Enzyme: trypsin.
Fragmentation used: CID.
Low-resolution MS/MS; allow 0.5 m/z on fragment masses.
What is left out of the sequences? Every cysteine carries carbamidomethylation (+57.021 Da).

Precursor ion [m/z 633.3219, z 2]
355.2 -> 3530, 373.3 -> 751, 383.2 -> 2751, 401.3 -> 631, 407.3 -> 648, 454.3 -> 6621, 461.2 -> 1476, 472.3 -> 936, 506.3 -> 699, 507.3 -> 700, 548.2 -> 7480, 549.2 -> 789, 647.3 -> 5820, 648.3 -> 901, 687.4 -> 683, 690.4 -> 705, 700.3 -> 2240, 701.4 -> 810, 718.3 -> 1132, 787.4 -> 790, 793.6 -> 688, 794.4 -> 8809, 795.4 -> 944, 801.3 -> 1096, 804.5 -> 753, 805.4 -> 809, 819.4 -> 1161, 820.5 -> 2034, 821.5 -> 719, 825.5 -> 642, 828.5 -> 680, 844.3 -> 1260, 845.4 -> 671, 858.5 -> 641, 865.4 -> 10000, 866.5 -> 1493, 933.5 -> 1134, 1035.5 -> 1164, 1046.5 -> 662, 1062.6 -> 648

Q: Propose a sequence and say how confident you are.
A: ETGIAFVSAENK (secure, 99%)

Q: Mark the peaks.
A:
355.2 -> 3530 ?, 373.3 -> 751 ?, 383.2 -> 2751 b4-H2O+, 401.3 -> 631 b4+, 407.3 -> 648 ?, 454.3 -> 6621 b5-H2O+, 461.2 -> 1476 y4+, 472.3 -> 936 b5+, 506.3 -> 699 ?, 507.3 -> 700 ?, 548.2 -> 7480 y5+, 549.2 -> 789 y5+ 13C, 647.3 -> 5820 y6+, 648.3 -> 901 y6+ 13C, 687.4 -> 683 ?, 690.4 -> 705 a7+, 700.3 -> 2240 b7-H2O+, 701.4 -> 810 b7-H2O+ 13C, 718.3 -> 1132 b7+, 787.4 -> 790 b8-H2O+, 793.6 -> 688 ?, 794.4 -> 8809 y7+, 795.4 -> 944 y7+ 13C, 801.3 -> 1096 ?, 804.5 -> 753 ?, 805.4 -> 809 b8+, 819.4 -> 1161 ?, 820.5 -> 2034 ?, 821.5 -> 719 ?, 825.5 -> 642 ?, 828.5 -> 680 ?, 844.3 -> 1260 ?, 845.4 -> 671 ?, 858.5 -> 641 b9-H2O+, 865.4 -> 10000 y8+, 866.5 -> 1493 y8+ 13C, 933.5 -> 1134 ?, 1035.5 -> 1164 y10+, 1046.5 -> 662 ?, 1062.6 -> 648 ?